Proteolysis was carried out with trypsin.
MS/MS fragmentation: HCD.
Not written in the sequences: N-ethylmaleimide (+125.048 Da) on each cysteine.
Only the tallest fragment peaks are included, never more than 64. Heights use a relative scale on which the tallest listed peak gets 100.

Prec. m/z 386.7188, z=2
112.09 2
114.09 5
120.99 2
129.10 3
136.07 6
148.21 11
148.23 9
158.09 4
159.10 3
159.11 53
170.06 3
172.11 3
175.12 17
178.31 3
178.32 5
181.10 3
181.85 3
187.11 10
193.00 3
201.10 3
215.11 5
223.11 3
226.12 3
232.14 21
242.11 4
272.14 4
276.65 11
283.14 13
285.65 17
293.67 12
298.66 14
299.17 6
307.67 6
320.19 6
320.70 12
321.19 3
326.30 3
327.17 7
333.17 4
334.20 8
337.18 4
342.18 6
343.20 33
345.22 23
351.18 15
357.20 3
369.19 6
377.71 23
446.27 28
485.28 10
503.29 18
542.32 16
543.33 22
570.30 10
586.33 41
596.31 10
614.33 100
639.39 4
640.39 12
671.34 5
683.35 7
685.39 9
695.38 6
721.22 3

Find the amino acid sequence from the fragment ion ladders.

The precursor at m/z 386.7188 with charge 2+ has a neutral mass of 771.423 Da.

The y series is read from the C-terminus and starts from water plus a proton (19.018):
y1 175.12: +156.10 = R
y2 232.14: +57.02 = G
y3 345.22: +113.08 = L/I
y4 446.27: +101.05 = T
y5 503.29: +57.02 = G
y6 586.33: +83.04 = T(-18.01)
y7 685.39: +99.06 = V
How far from the last y ion to MH+? 87.04 = S

b series, reading in from the N-terminus, initial value a proton (1.007):
b2 187.11: +186.10 = a gap that could be S + V
b? 327.17: +140.06 = residues left unassigned

We match the spectrum to SVT[-18.0106]GTIGR, calculated mass 771.424 Da. The masses do not tell L from I, so that choice is not read from the ladders.

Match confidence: very likely, 90%
Annotation:
- 175.12: y1
- 232.14: y2
- 345.22: y3
- 446.27: y4
- 503.29: y5
- 586.33: y6
- 293.67: y6++
- 685.39: y7
- 343.20: y7++
- 187.11: b2
- 327.17: b4
- 158.09: y1-NH3
- 215.11: y2-NH3
- 485.28: y5-H2O
- 334.20: y7-H2O++
- 159.11: a2
- 299.17: a4
- 377.71: p-H2O++
- 242.11: int T[-18.0106]GT
- 112.09: imm. R-NH3